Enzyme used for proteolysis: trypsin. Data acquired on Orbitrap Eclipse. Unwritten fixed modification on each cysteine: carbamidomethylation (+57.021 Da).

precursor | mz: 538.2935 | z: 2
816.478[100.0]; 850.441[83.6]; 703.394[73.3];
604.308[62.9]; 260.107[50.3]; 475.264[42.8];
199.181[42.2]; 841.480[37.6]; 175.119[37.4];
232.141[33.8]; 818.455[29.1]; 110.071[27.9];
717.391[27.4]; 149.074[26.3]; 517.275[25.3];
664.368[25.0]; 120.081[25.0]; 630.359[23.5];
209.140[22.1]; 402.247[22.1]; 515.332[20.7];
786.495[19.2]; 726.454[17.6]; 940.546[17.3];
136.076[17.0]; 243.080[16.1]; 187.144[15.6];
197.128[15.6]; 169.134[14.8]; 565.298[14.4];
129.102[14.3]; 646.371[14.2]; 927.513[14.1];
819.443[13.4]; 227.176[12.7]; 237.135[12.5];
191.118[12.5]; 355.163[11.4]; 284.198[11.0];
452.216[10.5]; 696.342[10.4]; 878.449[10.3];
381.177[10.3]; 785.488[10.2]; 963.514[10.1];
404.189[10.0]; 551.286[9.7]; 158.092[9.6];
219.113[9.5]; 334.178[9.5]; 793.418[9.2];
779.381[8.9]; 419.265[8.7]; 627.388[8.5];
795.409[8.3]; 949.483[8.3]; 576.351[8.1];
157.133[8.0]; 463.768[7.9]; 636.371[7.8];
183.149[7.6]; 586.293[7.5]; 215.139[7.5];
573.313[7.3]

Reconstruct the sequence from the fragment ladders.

Precursor at m/z 538.2935 and 2+, hence neutral mass 1074.572 Da.

y series, C-terminal end first, starting from the mass of water plus a proton (19.018):
y1 175.119: +156.101 = R
y2 232.141: +57.022 = G
y4 402.247: +170.106 = a gap that may be A + V, or G + L/I (this step gives no order)
y5 515.332: +113.085 = L/I
y6 646.371: +131.039 = M
y7 703.394: +57.023 = G
y8 816.478: +113.084 = L/I
Last y ion to MH+: 259.10 = a gap that may be C(+57.02) + V, or M + Q (this step gives no order)

The steps fix <259.10>LGML<170.106>GR, where a mass stands for residues that they leave open. I and L are not distinguished.

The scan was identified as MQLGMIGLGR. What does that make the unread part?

MQ weighs 259.099, for the gap of 259.10.
GL weighs 170.106, for the gap of 170.106.
Calculated mass 1074.568 Da; observed 1074.572 Da.

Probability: 99%
Labelled peaks: 816.478 (y8+), 703.394 (y7+), 260.107 (b2+), 175.119 (y1+), 232.141 (y2+), 402.247 (y4+), 515.332 (y5+), 243.080 (b2-NH3+), 646.371 (y6+), 927.513 (y9-NH3+), 284.198 (internal IGL), 158.092 (y1-NH3+)